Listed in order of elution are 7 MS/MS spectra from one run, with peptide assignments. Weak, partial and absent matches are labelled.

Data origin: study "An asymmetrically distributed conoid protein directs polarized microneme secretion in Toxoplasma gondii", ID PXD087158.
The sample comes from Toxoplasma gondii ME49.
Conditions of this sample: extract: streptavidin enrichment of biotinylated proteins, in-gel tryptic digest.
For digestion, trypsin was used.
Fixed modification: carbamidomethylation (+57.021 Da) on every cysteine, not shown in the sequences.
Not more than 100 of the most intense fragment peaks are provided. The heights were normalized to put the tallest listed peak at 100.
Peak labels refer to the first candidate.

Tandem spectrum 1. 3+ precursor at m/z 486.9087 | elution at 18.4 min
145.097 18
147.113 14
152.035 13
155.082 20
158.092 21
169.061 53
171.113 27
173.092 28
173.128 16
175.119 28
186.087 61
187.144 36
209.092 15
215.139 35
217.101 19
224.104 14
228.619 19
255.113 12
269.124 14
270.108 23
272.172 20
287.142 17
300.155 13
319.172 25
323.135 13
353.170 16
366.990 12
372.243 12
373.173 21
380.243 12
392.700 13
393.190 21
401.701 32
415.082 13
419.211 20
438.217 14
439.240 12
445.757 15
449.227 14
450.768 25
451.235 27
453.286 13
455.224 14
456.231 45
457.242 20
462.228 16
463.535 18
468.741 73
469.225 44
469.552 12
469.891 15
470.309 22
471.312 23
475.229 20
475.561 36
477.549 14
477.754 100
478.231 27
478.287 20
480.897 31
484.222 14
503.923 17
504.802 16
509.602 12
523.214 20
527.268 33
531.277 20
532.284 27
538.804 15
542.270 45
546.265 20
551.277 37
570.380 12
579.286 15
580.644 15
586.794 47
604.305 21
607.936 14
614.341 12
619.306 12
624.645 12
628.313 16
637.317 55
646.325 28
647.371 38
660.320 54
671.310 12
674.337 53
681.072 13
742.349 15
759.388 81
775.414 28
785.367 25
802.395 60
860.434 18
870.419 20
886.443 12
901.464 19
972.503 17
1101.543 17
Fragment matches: 158.09 -> a2; 169.06 -> b2-NH3; 175.12 -> y1; 186.09 -> b2; 228.62 -> y4++; 269.12 -> b3-H2O; 270.11 -> b3-NH3; 300.16 -> int. EAV; 319.17 -> y3; 373.17 -> int. TAEA; 392.70 -> y7-H2O++; 393.19 -> y7-NH3++; 401.70 -> y7++; 438.22 -> y4-H2O; 451.24 -> y8++; 456.23 -> y4; 527.27 -> y5; 542.27 -> y10-H2O++; 551.28 -> y10++; 586.79 -> y11++; 628.31 -> y12-H2O++; 637.32 -> y12++; 674.34 -> y6; 802.40 -> y7; 901.46 -> y8; 972.50 -> y9; 1101.54 -> y10
What it could be:
  GQTAEAVQFAHGSR	near certain
Mods: none
Theoretical neutral mass: 1457.7011 Da
Precursor mass error: +2.1 ppm
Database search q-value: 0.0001
Taxon: Toxoplasma gondii
Residues the ladder does not order: G1-Q2, G12-S13

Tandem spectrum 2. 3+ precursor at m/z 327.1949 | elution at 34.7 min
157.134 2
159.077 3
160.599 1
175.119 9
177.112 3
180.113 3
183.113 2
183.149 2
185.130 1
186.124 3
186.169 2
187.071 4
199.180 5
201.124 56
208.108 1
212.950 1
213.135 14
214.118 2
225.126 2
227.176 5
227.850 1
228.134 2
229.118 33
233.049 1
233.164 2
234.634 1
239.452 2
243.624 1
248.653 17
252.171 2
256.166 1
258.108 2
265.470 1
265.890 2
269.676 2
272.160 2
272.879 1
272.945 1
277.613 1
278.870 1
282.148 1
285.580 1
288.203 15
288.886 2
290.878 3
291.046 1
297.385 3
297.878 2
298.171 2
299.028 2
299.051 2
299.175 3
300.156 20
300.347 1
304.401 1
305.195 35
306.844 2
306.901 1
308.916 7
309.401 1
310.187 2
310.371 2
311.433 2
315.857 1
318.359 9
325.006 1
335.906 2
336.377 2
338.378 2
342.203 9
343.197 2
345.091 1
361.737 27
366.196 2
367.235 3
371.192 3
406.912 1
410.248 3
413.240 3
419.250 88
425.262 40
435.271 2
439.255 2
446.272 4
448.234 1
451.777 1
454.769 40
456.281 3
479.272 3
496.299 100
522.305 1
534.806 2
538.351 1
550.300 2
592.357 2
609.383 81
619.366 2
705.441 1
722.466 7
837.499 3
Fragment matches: 157.13 -> int. LA-CO; 159.08 -> int. AD-CO; 175.12 -> y1; 185.13 -> int. LA; 187.07 -> int. AD; 199.18 -> int. LL-CO; 201.12 -> int. DL-CO; 213.14 -> y3++; 227.18 -> int. LL; 229.12 -> int. DL; 248.65 -> y4++; 258.11 -> b3; 288.20 -> y2; 300.16 -> int. ADL; 305.20 -> y5++; 342.20 -> int. DLL; 343.20 -> a4; 361.74 -> y6++; 371.19 -> b4; 410.25 -> y7-H2O++; 413.24 -> int. ADLL; 419.25 -> y7++; 425.26 -> y3; 435.27 -> int. LLAH; 454.77 -> y8++; 479.27 -> y4-NH3; 496.30 -> y4; 592.36 -> y5-NH3; 609.38 -> y5; 705.44 -> y6-NH3; 722.47 -> y6; 837.50 -> y7
What it could be:
  AADLLAHLR	near certain
Mods: none
Theoretical neutral mass: 978.5611 Da
Precursor mass error: +1.8 ppm
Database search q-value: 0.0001
Taxon: Toxoplasma gondii
Residues the ladder does not order: none

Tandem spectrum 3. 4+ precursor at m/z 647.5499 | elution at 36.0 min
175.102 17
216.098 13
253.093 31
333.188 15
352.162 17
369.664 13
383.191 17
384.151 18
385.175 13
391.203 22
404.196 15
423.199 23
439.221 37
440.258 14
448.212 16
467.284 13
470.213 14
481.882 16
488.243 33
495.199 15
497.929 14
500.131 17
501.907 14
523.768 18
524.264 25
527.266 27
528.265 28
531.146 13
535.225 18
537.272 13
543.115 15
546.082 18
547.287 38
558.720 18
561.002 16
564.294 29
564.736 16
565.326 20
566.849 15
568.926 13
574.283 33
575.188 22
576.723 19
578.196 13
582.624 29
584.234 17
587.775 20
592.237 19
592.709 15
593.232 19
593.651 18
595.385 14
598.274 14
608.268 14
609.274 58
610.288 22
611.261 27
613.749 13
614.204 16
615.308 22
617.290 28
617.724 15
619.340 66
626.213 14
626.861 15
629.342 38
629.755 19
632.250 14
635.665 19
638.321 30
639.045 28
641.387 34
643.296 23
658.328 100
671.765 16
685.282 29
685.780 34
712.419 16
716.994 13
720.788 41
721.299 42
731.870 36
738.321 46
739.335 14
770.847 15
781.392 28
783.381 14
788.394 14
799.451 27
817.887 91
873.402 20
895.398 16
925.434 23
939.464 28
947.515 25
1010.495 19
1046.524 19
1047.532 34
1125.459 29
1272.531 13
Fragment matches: 216.10 -> y4-NH3++; 253.09 -> b2; 333.19 -> y3; 352.16 -> b3; 369.66 -> b6++; 383.19 -> y11+++; 391.20 -> y7++; 423.20 -> b4; 439.22 -> y13+++; 448.21 -> y4; 488.24 -> y14+++; 547.29 -> y5; 574.28 -> y11++; 609.27 -> b5; 617.29 -> y18+++; 643.30 -> p-NH3++++; 658.33 -> y13++; 731.87 -> y14++; 738.32 -> b6; 781.39 -> y7; 817.89 -> y16++; 873.40 -> y17-NH3++; 925.43 -> y18++; 939.46 -> y9; 1010.50 -> y10; 1125.46 -> b10; 1272.53 -> b11
What it could be:
  HDVAWESQGDFPAHASAPHVDASR	near certain
Mods: none
Theoretical neutral mass: 2586.1636 Da
Precursor mass error: +2.7 ppm
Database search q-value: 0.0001
Taxon: Toxoplasma gondii
Residues the ladder does not order: H1-D2, S7-Q8, G9-D10, P12-A13, S16-A17, P18-H19, A22-R24

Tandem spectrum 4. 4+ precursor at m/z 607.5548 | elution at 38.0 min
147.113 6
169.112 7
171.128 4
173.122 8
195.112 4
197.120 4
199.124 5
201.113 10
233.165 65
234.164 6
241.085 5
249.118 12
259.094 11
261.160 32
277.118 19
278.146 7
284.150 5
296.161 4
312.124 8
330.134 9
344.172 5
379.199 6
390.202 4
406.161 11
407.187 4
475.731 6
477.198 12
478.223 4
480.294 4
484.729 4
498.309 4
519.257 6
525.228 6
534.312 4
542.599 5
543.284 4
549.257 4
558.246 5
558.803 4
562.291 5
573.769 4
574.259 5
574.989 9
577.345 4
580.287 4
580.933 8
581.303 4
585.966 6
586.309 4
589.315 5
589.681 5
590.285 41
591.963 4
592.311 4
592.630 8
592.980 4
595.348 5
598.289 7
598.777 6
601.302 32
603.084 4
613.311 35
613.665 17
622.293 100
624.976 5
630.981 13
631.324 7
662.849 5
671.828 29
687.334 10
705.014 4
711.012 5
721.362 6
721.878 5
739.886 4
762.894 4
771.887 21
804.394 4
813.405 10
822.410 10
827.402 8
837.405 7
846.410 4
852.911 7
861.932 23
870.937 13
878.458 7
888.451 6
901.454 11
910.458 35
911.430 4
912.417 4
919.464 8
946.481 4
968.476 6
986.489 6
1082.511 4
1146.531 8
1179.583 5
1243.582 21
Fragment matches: 147.11 -> y1; 195.11 -> int. PP; 233.17 -> a2; 259.09 -> int. EE; 261.16 -> b2; 277.12 -> int. FE; 296.16 -> int. PPT; 390.20 -> b3; 406.16 -> y3-NH3; 477.20 -> int. FEEA; 562.29 -> a5; 573.77 -> y9++; 590.29 -> b5; 595.35 -> int. PPTTVV; 613.31 -> y16+++; 622.29 -> y10++; 671.83 -> y11++; 687.33 -> b6; 721.36 -> y12++; 739.89 -> y13-CH4SO++; 771.89 -> y13++; 813.41 -> y14-H2O++; 822.41 -> y14++; 861.93 -> y15-H2O++; 870.94 -> y15++; 910.46 -> y16-H2O++; 912.42 -> y7; 919.46 -> y16++; 968.48 -> b9-H2O; 986.49 -> b9; 1146.53 -> y9; 1179.58 -> y10-CH4SO; 1243.58 -> y10
What it could be:
  IFEEAPPTTVVPPHTMKEM(ox)EK	likely
  IFEEAPPTTVVPPHTM(ox)KEMEK	long shot
Positional isomers that this scan does not fully resolve.
Taxon: Toxoplasma gondii

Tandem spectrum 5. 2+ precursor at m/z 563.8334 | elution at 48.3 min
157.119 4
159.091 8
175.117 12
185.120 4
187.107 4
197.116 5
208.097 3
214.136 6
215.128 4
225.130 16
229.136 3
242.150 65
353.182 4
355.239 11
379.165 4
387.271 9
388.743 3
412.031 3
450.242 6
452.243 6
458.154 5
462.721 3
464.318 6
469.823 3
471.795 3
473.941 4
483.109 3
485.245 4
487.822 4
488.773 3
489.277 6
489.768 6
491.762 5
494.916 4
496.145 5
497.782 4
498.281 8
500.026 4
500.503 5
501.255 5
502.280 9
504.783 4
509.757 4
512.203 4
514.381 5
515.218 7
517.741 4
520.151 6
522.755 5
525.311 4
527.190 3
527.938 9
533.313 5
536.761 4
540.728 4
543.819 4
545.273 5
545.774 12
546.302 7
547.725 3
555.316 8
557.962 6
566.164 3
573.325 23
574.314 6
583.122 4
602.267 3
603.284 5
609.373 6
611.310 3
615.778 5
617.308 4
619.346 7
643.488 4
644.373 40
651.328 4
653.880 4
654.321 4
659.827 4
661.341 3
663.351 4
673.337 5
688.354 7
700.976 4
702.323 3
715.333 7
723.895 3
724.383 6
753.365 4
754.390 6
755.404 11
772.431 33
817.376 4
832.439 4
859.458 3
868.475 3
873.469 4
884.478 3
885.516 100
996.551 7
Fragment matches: 175.12 -> y1; 242.15 -> b2; 387.27 -> y3; 498.28 -> y9-H2O++; 555.32 -> p-NH3++; 644.37 -> y6; 755.40 -> y7-NH3; 772.43 -> y7; 885.52 -> y8; 996.55 -> y9-NH3
What it could be:
  LQLQAADVLR	near certain
Mods: none
Theoretical neutral mass: 1125.6506 Da
Precursor mass error: +1.5 ppm
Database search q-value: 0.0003
Taxon: Toxoplasma gondii
Residues the ladder does not order: L1-Q2, A5-D7, V8-L9

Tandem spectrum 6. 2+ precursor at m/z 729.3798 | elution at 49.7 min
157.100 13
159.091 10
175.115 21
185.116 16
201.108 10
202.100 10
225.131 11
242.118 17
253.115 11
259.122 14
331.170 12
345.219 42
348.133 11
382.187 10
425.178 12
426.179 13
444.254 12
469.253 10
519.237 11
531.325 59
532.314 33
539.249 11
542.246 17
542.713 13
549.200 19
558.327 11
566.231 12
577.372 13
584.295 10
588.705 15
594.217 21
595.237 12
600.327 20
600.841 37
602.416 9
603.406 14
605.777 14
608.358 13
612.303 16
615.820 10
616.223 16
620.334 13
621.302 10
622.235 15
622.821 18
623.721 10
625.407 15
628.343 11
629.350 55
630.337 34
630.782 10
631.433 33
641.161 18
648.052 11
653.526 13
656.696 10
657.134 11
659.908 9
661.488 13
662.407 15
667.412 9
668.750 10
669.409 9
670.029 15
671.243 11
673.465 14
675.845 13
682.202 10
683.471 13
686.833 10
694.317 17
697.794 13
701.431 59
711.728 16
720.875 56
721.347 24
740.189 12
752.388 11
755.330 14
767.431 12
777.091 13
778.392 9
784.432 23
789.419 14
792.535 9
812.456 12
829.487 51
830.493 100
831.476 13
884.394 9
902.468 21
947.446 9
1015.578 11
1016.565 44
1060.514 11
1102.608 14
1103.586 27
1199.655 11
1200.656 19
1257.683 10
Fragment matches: 159.09 -> imm W; 345.22 -> y3; 425.18 -> b5-H2O; 531.33 -> y5; 600.33 -> y11++; 620.33 -> y12-NH3++; 701.43 -> y7; 720.88 -> p-NH3++; 812.46 -> y8-NH3; 829.49 -> y8; 1015.58 -> y9; 1102.61 -> y10; 1199.66 -> y11
What it could be:
  SNGPSWQAVSVGIR	near certain
Mods: none
Theoretical neutral mass: 1456.7423 Da
Precursor mass error: +1.9 ppm
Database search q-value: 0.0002
Taxon: Toxoplasma gondii
Residues the ladder does not order: S1-G3, A8-V9, S10-V11, G12-R14

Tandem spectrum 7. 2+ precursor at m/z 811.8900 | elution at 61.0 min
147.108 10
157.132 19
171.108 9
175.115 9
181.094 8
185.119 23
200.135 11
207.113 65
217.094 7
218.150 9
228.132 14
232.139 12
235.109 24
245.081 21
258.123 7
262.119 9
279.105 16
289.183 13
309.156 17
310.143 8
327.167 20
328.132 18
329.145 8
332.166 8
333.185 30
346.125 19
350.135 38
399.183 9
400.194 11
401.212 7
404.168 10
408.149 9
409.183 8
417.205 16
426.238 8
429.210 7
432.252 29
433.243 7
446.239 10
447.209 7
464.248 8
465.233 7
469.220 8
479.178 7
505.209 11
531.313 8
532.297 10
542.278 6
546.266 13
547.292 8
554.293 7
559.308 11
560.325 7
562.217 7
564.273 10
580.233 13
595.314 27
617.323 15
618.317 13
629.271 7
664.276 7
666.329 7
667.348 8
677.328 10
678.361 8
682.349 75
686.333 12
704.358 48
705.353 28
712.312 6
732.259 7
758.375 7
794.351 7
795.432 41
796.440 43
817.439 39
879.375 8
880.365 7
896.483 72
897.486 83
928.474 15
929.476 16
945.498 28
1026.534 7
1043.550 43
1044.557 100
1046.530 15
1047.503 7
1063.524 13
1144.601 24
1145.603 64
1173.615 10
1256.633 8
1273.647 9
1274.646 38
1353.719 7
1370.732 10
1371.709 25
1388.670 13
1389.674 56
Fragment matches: 207.11 -> a2; 217.09 -> b2-H2O; 232.14 -> y2; 235.11 -> b2; 333.19 -> y3; 346.13 -> int. DET; 350.14 -> b3; 432.25 -> y4; 465.23 -> int. TLSY; 479.18 -> b4; 562.22 -> b5-H2O; 580.23 -> b5; 595.31 -> y5; 682.35 -> y6; 686.33 -> y12-NH3++; 795.43 -> y7; 896.48 -> y8; 1026.53 -> y9-NH3; 1043.55 -> y9; 1144.60 -> y10; 1256.63 -> y11-NH3; 1273.65 -> y11; 1388.67 -> y12
What it could be:
  AYDETFTLSYVTGR	near certain
Mods: none
Theoretical neutral mass: 1621.7624 Da
Precursor mass error: +1.9 ppm
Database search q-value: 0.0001
Taxon: Toxoplasma gondii
Residues the ladder does not order: A1-Y2, G13-R14